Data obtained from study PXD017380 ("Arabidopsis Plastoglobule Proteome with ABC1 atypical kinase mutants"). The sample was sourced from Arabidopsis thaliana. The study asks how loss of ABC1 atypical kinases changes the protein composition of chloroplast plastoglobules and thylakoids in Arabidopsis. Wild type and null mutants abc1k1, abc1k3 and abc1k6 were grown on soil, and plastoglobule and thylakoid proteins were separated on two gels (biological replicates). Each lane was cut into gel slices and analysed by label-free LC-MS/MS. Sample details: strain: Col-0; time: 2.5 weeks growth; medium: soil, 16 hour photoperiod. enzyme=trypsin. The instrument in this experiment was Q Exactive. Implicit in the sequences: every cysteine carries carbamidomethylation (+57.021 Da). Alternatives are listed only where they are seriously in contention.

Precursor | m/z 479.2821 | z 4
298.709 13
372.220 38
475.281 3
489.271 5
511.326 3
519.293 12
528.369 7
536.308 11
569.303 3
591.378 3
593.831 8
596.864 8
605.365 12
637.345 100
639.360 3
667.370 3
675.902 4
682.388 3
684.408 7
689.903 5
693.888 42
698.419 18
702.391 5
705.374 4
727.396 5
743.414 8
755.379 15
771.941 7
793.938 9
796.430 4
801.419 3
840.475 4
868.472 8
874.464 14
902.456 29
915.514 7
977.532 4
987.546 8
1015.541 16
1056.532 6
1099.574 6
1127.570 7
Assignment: KAKTVISDRPLWFPGAK (99%)
Modifications: none | Chemical formula: C90H144N24O22 | Theoretical neutral mass: 1913.0887 Da | Bonds covered: 10 of 16 | Observed mass: 1913.099 Da | Order not fixed by the main ion series: K1-K3, P10-L11, P14-K17
What each peak is: y4 at 372.220, b5-NH3 at 511.326, y5 at 519.293, y9^2+ at 536.308, y10^2+ at 593.831, b11-NH3^2+ at 596.864, b11^2+ at 605.365, y11^2+ at 637.345, b12-NH3^2+ at 689.903, y12^2+ at 693.888, b12^2+ at 698.419, y6 at 705.374, y13^2+ at 743.414, b13^2+ at 771.941, y14^2+ at 793.938, y7-NH3 at 801.419, b15-NH3^2+ at 840.475, y8 at 915.514